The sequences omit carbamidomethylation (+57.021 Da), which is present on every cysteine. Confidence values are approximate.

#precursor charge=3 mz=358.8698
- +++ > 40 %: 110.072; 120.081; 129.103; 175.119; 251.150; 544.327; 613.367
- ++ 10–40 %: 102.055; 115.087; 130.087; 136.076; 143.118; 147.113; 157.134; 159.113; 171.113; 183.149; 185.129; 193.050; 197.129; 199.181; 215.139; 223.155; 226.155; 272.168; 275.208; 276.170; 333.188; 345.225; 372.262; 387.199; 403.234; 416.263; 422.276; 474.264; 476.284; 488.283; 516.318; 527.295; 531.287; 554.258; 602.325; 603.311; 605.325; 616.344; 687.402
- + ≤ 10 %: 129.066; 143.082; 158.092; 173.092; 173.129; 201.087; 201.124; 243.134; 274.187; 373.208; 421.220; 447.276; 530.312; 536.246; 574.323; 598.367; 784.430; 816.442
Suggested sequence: HLTSDVFKK
Confidence: confident, 99%
Could also be: nothing close
Modifications: none
Calculated monoisotopic mass: 1073.5869 Da
Precursor mass error: +0.6 ppm
Share of listed intensity explained: 31%
Bonds covered: 5 of 8
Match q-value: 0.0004
Peaks accounted for:
mz,ion
129.10,y1-H2O
120.08,imm. F
110.07,imm. H
251.15,b2
147.11,y1
554.26,b5
422.28,y3
130.09,y1-NH3
223.16,a2
275.21,y2
536.25,b5-H2O
421.22,b4-H2O

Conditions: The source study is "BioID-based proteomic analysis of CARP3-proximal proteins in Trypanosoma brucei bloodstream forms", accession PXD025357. The origin of the sample is Trypanosoma brucei. Sample conditions: material: cells; time: bloodstream form. Protein cleavage by trypsin. Data were collected on Q Exactive. Peaks come from MaxQuant's processed lists, in which most multiply charged fragments are given as 1+.